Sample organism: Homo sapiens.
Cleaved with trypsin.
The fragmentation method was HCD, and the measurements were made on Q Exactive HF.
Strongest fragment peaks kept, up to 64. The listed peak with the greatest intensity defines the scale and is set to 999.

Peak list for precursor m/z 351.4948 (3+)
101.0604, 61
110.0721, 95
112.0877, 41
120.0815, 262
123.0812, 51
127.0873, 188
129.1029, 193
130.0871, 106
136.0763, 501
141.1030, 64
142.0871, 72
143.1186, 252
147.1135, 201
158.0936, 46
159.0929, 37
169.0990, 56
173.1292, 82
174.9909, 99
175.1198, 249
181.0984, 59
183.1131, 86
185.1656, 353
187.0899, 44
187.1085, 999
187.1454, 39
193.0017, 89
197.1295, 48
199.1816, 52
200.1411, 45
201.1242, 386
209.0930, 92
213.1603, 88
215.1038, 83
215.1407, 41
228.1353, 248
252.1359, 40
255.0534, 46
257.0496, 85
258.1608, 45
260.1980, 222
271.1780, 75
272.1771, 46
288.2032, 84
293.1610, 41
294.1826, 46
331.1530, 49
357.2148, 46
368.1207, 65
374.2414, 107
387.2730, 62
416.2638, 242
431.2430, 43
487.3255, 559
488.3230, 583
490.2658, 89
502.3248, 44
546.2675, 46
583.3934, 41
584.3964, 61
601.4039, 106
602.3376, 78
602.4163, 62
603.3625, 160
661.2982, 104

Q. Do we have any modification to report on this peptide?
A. None to report.

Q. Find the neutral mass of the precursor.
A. Take the m/z, subtract 1.00728, multiply what remains by 3, and you get 1051.463 Da.

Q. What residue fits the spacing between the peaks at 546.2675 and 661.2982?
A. That is a gap of 115.0307, so it matches aspartate (D) (residue mass 115.0269).

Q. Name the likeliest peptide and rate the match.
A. DLYDDHFK
P(correct): 0.99
Close rivals: none

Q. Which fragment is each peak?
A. imm(H) 110.0721 | imm(F) 120.0815 | y1-H2O 129.1029 | y1-NH3 130.0871 | imm(Y) 136.0763 | y1 147.1135 | a2 201.1242 | y2 294.1826 | y5++ 331.1530 | internal DDH 368.1207 | y3 431.2430 | y4 546.2675 | y5 661.2982

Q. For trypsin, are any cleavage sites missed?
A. Missed sites: 0.

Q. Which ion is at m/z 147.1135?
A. The identity of the m/z 147.1135 peak is y1: the last residue (K), charge 1+.

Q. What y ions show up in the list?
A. y1, y2, y3, y4 and y5.